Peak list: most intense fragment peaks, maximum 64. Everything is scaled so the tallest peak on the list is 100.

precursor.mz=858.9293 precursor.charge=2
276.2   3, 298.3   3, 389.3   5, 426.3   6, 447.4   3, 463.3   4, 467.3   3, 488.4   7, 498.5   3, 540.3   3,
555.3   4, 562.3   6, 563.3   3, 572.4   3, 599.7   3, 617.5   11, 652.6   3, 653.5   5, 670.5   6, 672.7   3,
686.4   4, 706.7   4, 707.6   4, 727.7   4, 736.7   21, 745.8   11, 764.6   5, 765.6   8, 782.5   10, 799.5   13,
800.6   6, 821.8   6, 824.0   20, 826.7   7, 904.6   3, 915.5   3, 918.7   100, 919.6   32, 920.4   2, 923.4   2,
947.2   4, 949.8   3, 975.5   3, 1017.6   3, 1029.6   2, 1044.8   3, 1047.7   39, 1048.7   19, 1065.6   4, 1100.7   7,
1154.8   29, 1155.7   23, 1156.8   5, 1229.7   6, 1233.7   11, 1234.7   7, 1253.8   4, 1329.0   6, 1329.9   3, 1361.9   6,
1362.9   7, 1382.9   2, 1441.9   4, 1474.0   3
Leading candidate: INQQE(+57.02)EPGFEVITR
ID confidence: 0.90
Other candidates: -
PTMs: carbamidomethylation on E5
Formula: C74H117N21O26
Calculated mass: 1715.8479 Da
Explained intensity: 61%
Bond coverage: 10 of 13
Protein match: TBC1 domain family member 15 (TBC1D15, Q8TC07)
Species: Homo sapiens
Measured neutral mass: 1715.844 Da
Fragment matches: y_3 (389.3), y_4 (488.4), y_5 (617.5), b_5-18 (652.6), b_5-17 (653.5), b_5 (670.5), y_12-18^2+ (736.7), y_12^2+ (745.8), y_6 (764.6), b_6-17 (782.5), b_6 (799.5), b_6 M+1 (800.6), y_8 (918.7), y_8 M+1 (919.6), y_9-18 (1029.6), y_9 (1047.7), y_9 M+1 (1048.7), b_9 (1100.7), b_10 (1229.7), y_10 (1233.7), y_10 M+1 (1234.7), y_11 (1361.9), b_12 (1441.9)

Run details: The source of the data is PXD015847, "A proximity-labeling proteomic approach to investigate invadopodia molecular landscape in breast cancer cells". Sample species: Homo sapiens. Recorded for this sample: strain: MDA-MB-231; material: cells; extract: avidin pulldown of biotinylated proteins. Proteins were digested with trypsin. The instrument used was LTQ Orbitrap Velos. Fragment tolerance: 0.5 m/z.